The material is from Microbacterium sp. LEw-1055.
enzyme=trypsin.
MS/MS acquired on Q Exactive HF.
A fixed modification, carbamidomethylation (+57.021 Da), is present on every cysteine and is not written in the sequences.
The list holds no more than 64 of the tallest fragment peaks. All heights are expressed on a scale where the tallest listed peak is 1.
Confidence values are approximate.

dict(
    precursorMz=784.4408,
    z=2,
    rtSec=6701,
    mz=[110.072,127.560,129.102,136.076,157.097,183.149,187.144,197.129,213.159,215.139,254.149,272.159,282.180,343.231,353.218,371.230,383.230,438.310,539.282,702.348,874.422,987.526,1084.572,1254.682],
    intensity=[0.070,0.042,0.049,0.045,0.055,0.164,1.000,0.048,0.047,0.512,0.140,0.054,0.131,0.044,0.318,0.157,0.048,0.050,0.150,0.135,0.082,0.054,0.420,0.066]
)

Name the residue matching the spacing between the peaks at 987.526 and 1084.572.
Gap of 97.046 observed, consistent with residue mass 97.053 for proline (P).

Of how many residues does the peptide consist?
15 residues in total.

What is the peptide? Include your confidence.
TIVGLPLATYFSGTK, 0.99

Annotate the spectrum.
y1-H2O+ 129.10; Y immonium 136.08; internal VG 157.10; a2+ 187.14; b2-H2O+ 197.13; internal IV 213.16; b2+ 215.14; internal PLA 282.18; b4-H2O+ 353.22; b4+ 371.23; internal PLAT 383.23; y5+ 539.28; y6+ 702.35; y8+ 874.42; y9+ 987.53; y10+ 1084.57; y12+ 1254.68

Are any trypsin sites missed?
Zero.

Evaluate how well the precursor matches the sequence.
The theoretical m/z is 784.4401, which gives an error of +0.8 ppm.